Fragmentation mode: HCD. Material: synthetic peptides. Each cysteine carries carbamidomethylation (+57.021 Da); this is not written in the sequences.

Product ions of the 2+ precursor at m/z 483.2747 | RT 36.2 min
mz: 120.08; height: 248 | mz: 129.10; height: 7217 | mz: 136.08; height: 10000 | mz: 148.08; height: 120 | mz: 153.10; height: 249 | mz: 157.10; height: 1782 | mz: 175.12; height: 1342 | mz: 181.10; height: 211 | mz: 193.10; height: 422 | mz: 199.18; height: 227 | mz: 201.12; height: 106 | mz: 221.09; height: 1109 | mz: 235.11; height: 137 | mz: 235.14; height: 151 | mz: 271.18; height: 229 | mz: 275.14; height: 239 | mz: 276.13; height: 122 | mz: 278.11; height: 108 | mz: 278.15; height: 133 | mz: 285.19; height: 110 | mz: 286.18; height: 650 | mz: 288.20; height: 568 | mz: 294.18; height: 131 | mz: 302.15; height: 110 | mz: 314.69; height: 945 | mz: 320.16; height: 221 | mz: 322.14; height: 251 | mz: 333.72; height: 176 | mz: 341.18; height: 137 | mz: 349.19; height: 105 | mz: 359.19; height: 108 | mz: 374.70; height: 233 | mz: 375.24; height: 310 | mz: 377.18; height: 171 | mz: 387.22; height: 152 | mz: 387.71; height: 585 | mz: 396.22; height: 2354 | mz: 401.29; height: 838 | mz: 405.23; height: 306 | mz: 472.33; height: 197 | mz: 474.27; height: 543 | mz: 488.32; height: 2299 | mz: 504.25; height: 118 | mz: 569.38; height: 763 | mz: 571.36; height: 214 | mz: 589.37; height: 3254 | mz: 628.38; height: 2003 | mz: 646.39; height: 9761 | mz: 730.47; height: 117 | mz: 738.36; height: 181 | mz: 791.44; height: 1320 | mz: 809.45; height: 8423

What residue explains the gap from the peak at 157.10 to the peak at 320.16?
The separation is 163.06, consistent with tyrosine (Y) at residue mass 163.06.

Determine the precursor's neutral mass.
964.535 Da, which is the difference m/z − 1.00728 multiplied by 2.

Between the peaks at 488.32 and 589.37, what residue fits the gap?
It works out to 101.05, which fits threonine (T) (residue mass 101.05).

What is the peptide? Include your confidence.
GVYGTSLLR - firm, 99%

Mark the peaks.
- 129.10: a_2
- 136.08: Y immonium
- 157.10: b_2
- 175.12: y_1
- 193.10: internal YG-CO
- 201.12: internal SL
- 221.09: internal YG
- 271.18: y_2-NH3
- 286.18: y_5-H2O++
- 288.20: y_2
- 314.69: y_6-H2O++
- 320.16: b_3
- 322.14: internal YGT
- 349.19: a_4
- 359.19: internal GTSL
- 377.18: b_4
- 396.22: y_7-H2O++
- 401.29: y_3
- 405.23: y_7++
- 474.27: p-H2O++
- 488.32: y_4
- 571.36: y_5-H2O
- 589.37: y_5
- 628.38: y_6-H2O
- 646.39: y_6
- 809.45: y_7